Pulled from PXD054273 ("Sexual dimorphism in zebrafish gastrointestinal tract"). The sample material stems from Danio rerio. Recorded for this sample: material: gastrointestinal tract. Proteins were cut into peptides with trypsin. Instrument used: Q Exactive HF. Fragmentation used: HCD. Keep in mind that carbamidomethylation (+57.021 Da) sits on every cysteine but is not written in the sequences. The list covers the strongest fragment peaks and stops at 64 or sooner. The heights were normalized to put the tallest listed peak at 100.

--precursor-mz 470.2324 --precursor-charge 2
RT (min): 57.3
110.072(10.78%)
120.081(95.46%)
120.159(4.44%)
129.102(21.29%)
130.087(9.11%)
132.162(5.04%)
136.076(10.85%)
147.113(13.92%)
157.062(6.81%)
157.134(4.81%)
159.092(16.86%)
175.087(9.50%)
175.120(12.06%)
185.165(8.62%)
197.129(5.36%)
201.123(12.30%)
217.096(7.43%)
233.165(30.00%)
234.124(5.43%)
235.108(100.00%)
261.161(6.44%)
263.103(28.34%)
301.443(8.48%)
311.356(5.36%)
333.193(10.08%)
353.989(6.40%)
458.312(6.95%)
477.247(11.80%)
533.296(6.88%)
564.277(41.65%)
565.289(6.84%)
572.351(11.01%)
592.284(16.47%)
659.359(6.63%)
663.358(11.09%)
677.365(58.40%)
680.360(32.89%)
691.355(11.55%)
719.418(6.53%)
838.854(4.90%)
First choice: DFLSGSWK
Confidence in the match: 0.98
Mods: none
Chemical formula: C44H62N10O13
Calculated monoisotopic mass: 938.4498 Da
Share of listed intensity explained: 66%
Bonds covered: 5 of 7
Organism: Danio rerio
Neutral mass: 938.450 Da
Order not shown by the fragments: D1-F2, G5-S6
Labelled peaks: 235.108 [a2], 120.081 [Imm-F], 677.365 [y6], 564.277 [y5], 233.165 [internal-FL-CO], 263.103 [b2], 129.102 [y1-H2O], 159.092 [Imm-W], 147.113 [y1], 201.123 [internal-LS], 477.247 [y4], 333.193 [y2], 130.087 [y1-NH3], 261.161 [internal-FL]